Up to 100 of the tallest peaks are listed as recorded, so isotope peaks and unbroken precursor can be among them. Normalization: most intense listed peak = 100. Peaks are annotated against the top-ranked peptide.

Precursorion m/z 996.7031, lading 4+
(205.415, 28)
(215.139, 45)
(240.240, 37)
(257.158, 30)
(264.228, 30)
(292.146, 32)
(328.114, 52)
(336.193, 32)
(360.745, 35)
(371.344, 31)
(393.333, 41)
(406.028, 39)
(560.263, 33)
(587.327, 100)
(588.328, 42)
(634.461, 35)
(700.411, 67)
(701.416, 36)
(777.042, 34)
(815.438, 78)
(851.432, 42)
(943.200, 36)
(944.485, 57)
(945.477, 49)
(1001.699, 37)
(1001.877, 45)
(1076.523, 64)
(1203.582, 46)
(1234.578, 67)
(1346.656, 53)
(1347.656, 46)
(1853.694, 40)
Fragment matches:
215.139: a2
257.158: y2-NH3
328.114: internal PDD
587.327: y5
588.328: y5 iso1
700.411: y6
701.416: y6 iso1
815.438: y7
944.485: y8
1203.582: y10
1346.656: b11
1347.656: b11 iso1
First choice: ELIAENRYDEISEEM[+15.9949]M[+15.9949]PDDVLQQQMEDLGQQVR
ID confidence: 55%
Precursor neutral mass: 3982.783 Da

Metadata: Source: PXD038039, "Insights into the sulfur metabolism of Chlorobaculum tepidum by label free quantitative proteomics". Species sampled: Chlorobaculum tepidum TLS. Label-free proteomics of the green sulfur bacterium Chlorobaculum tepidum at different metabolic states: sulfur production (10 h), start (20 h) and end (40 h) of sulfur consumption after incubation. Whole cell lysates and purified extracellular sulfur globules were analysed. Proteins were cut into peptides with trypsin. Fragmentation mode: HCD.